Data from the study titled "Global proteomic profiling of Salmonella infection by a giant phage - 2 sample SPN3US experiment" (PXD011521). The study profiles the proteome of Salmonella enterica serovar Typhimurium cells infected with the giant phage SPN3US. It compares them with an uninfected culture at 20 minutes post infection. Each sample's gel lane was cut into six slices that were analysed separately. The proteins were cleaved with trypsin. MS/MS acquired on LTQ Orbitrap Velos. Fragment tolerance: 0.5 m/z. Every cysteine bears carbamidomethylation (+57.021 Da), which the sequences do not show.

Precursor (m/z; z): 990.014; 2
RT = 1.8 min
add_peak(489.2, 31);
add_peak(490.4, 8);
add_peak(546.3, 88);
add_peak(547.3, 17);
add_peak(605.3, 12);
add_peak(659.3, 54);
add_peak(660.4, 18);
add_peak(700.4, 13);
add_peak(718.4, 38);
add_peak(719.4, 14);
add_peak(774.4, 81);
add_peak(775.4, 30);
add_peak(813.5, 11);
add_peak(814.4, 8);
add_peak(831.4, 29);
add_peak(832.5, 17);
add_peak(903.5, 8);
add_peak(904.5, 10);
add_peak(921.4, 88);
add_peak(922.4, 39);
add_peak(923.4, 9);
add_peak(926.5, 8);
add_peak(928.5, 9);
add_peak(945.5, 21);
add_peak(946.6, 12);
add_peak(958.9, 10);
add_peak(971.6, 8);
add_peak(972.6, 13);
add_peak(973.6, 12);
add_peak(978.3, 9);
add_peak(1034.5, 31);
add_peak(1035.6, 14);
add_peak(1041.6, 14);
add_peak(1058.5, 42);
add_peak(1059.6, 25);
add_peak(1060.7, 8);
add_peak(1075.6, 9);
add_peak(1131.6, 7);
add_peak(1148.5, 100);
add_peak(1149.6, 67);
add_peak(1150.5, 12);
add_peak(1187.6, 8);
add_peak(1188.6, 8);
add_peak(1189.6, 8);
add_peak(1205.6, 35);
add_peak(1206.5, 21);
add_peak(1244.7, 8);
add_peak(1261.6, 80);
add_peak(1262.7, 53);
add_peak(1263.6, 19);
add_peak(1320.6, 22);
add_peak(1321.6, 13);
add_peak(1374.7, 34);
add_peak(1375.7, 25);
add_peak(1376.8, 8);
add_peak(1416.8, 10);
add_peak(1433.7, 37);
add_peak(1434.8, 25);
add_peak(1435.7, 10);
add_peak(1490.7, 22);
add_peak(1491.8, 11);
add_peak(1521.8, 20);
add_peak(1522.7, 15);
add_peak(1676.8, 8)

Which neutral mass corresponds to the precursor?
It is 1978.013 Da, since (m/z − 1.00728) × 2 gives that value.

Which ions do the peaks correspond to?
1148.5 is y10+, 546.3 is y5+, 921.4 is y8+, 774.4 is y7+, 1261.6 is y11+, 1149.6 is y10+ isotope, 659.3 is y6+, 1262.7 is y11+ isotope, 1058.5 is b10+, 922.4 is y8+ isotope, 718.4 is b7+, 1433.7 is b13+, 1205.6 is b11+, 1374.7 is y12+, 489.2 is y4+, 1034.5 is y9+, 775.4 is y7+ isotope, 831.4 is b8+, 1375.7 is y12+ isotope, 1059.6 is b10+ isotope, 1434.8 is b13+ isotope, 1320.6 is b12+, 1490.7 is b14+, 945.5 is b9+, 1206.5 is b11+ isotope, 1521.8 is y13+, 660.4 is y6+ isotope, 547.3 is y5+ isotope, 1522.7 is y13+ isotope, 1041.6 is b10-NH3+, 1035.6 is y9+ isotope, 719.4 is b7+ isotope, 700.4 is b7-H2O+, 1321.6 is b12+ isotope, 946.6 is b9+ isotope, 605.3 is b6+, 813.5 is b8-H2O+, 1491.8 is b14+ isotope, 904.5 is y8-NH3+, 1416.8 is b13-NH3+, 928.5 is b9-NH3+, 1188.6 is b11-NH3+, 903.5 is y8-H2O+, 490.4 is y4+ isotope, 1676.8 is b16+, 1187.6 is b11-H2O+, 1131.6 is y10-NH3+

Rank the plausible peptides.
VTDAAFIINLFDLGGEQR [99%]

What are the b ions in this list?
b6, b7, b8, b9, b10, b11, b12, b13, b14 and b16.

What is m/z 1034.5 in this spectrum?
m/z 1034.5 is due to y9+, that is, the last 9 residues (LFDLGGEQR), charge 1+.